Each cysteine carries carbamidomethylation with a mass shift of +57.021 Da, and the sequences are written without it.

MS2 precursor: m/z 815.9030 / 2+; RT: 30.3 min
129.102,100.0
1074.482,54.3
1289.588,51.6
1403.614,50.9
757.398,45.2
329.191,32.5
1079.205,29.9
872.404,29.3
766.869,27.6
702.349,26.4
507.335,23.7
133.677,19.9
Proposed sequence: VKNSQMADLNNSPGR
Probability: 0.90
Modifications: none
Formula: C65H111N23O24S
From protein: Probable cytosol aminopeptidase (pepA, A0ABN3ZFQ5)
Position in protein: 421-435
Protein's organism: Bacillus atrophaeus
Observed mass: 1629.791 Da
Order taken from the database: V1-K2, S4-Q5, M6-A7, L9-S12, P13-R15
Fragment assignments: 329.19 = y3, 757.40 = y7, 872.40 = y8, 1074.48 = y10, 1289.59 = y12, 1403.61 = y13

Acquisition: Material from Bacillus atrophaeus ATCC 9372 was analysed. The enzyme used for digestion was trypsin. Instrument used: Q Exactive HF.